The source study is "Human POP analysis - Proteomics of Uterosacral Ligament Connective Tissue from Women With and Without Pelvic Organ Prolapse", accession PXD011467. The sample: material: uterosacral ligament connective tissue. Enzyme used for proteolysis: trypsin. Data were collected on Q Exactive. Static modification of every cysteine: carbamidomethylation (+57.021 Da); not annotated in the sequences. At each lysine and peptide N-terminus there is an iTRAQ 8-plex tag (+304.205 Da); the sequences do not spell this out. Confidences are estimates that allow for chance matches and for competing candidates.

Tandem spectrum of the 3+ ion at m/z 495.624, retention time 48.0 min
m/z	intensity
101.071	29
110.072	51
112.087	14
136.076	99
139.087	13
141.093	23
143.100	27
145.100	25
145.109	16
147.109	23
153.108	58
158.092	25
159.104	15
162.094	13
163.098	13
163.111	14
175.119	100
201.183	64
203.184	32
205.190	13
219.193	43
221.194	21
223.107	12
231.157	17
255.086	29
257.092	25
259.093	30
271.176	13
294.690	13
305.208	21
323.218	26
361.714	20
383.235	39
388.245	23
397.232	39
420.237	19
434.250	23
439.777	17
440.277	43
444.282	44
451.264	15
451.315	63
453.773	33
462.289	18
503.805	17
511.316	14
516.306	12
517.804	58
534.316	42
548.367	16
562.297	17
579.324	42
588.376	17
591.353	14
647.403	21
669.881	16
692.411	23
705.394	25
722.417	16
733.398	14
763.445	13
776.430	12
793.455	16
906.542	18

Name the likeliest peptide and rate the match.
RFNALQYLR (prob. 0.99)

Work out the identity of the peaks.
175.119 y1, 136.076 imm(Y), 517.804 b6++, 579.324 y4, 397.232 b4++, 453.773 b5++, 101.071 imm(Q), 705.394 b3-NH3, 158.092 y1-NH3, 692.411 y5, 305.208 tag ion, 361.714 b3++, 906.542 b5, 562.297 y4-NH3, 231.157 b1++, 793.455 b4, 722.417 b3, 451.264 y3, 112.087 imm(R-NH3), 591.353 b2-NH3, 271.176 y2-NH3, 763.445 y6, 776.430 b4-NH3

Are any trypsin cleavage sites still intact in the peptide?
1; cleavage was missed after R1.